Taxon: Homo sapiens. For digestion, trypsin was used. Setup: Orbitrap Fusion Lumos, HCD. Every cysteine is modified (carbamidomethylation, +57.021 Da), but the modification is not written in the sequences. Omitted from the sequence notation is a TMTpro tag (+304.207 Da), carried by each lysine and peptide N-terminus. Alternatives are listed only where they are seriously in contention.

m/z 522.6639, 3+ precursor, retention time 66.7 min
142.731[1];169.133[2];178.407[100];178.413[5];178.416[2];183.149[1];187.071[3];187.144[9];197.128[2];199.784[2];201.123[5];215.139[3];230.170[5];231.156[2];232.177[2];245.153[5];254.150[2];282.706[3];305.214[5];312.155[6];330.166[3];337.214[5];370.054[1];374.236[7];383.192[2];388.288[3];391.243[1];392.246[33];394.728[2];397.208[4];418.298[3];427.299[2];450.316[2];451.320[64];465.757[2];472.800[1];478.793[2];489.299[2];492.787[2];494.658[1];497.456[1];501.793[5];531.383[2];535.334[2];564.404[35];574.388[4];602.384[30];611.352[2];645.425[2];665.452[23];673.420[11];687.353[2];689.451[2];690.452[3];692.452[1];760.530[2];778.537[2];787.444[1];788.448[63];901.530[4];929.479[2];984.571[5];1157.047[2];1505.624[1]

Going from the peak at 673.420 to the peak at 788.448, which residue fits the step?
Difference 115.028, in line with aspartate (D) (residue mass 115.027).

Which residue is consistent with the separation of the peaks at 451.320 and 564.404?
A gap of 113.084 fits leucine or isoleucine (L/I), residue mass 113.084.

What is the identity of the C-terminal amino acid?
K = lysine.

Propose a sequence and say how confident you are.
{"SPLADLTLK": "very strong"}

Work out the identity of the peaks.
  451.320 y1
  788.448 b5
  564.404 y2
  392.246 b1
  602.384 b3
  665.452 y3
  673.420 b4
  187.144 int(LT-28)
  312.155 int(DLT-18)
  305.214 cleaved tag
  984.571 b7-18
  397.208 int(PLAD)
  901.530 b6
  574.388 a3
  282.706 y2^2+
  215.139 int(LT)
  330.166 int(DLT)
  187.071 int(AD)
  197.128 int(LT-18)
  489.299 b2
  645.425 a4
  760.530 y4-18
  778.537 y4